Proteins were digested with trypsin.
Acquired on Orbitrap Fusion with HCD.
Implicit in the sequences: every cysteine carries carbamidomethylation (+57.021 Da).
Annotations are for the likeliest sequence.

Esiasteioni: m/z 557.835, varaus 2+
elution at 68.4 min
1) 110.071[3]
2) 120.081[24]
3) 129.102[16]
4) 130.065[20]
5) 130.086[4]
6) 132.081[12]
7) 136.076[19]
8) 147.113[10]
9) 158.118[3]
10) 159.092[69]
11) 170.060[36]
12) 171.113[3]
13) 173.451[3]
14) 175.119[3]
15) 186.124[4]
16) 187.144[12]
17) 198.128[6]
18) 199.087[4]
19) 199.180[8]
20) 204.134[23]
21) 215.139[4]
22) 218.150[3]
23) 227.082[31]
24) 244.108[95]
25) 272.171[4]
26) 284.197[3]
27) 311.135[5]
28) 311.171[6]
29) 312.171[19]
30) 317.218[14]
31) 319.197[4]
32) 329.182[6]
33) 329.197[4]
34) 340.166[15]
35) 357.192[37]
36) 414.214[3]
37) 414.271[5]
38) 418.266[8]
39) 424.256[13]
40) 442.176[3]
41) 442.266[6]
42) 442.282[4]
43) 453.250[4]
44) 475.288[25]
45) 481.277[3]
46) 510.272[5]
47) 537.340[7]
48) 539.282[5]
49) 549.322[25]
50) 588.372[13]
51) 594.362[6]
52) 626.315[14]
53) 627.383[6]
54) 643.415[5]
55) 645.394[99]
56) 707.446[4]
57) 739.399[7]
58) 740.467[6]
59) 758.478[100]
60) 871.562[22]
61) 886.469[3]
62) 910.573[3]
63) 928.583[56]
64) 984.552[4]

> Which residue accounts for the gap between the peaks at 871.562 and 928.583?
Gap of 57.021 observed, consistent with residue mass 57.021 for glycine (G).

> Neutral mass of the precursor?
It comes to 1113.655 Da, via (m/z − 1.00728) × 2.

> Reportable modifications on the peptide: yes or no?
Negative.

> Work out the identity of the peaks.
y1 147.11, y2 204.13, y3 317.22, y4 418.27, y5 475.29, y6 588.37, y7 645.39, y8 758.48, y9 871.56, y10 928.58, b2 244.11, b3 357.19, y1-H2O 129.10, y1-NH3 130.09, y2-H2O 186.12, y7-H2O 627.38, y8-H2O 740.47, y10-H2O 910.57, a3 329.20, parent-NH3++ 549.32, int(GI) 171.11, int(TI-CO) 187.14, int(TI) 215.14, int(GII) 284.20, int(GLGT) 329.18, imm. W 159.09

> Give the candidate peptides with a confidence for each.
WGIIGLGTIGK
Certainty: high
Other candidates: none in contention

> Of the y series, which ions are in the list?
y1, y2, y3, y4, y5, y6, y7, y8, y9 and y10.

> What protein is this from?
Hydroxyacid dehydrogenase (CFH80_09345, A0A2D3WA36, Sulfurospirillum cavolei), residues 62 to 72; the same sequence is also encoded elsewhere (other genes: 1).

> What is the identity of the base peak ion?
Assignment for m/z 758.478: y8, i.e. the last 8 residues (IGLGTIGK), charge 1+.

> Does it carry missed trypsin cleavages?
No.